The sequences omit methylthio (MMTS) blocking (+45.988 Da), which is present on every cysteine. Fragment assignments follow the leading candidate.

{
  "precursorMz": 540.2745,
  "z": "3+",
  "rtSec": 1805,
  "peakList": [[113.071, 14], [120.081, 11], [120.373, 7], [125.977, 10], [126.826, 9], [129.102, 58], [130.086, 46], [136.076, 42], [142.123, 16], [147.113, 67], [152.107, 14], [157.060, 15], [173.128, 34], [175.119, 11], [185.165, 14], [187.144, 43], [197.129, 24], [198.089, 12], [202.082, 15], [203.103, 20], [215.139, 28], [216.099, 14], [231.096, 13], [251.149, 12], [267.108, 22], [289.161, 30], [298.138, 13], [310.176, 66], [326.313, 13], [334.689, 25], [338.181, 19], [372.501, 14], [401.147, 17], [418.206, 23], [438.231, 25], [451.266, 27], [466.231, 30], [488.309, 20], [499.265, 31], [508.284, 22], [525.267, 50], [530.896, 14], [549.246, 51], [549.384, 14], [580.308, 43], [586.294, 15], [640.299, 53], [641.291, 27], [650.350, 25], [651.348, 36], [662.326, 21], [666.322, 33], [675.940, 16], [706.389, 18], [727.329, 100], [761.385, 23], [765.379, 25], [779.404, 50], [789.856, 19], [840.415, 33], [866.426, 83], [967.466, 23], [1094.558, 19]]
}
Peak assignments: 147.11 (y1 +K); 310.18 (y2 +Y); 438.23 (y4 +GA); 525.27 (y5 +S); 640.30 (y6 +D); 727.33 (y7 +S); 840.42 (y8 +L); 451.27 (b4); 580.31 (b5 +E); 651.35 (b6 +A); 779.40 (b7 +Q); 1094.56 (b10 +LSD); 129.10 (y1-H2O); 130.09 (y1-NH3); 761.39 (b7-H2O); 173.13 (a2); 198.09 (internal-SGA-H2O); 216.10 (internal-SGA); 251.15 (internal-IH); 267.11 (internal-HE); 338.18 (internal-SIH); 136.08 (immonium Y)
Match: LSIHEAQLSDSGAYK
ID confidence: high, 99%
Other contenders: -
Modifications: none
Elemental formula: C70H111N19O25
Theoretical neutral mass: 1617.7999 Da
Error: +1.1 ppm
Share of listed intensity explained: 49%
Backbone bonds with an ion: 10 of 14
Measured neutral mass: 1617.802 Da

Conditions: Organism(s): Diaphorina citri. The study compares protein profiles of blue and non-blue (gray and yellow) color morphs of the Asian citrus psyllid, which differ in flight capacity and in how efficiently they transmit the Huanglongbing-associated bacterium. It also asks how infection with that bacterium changes the abundance of immunity-related proteins in each morph. Digestion enzyme: trypsin. Data were collected on Q Exactive.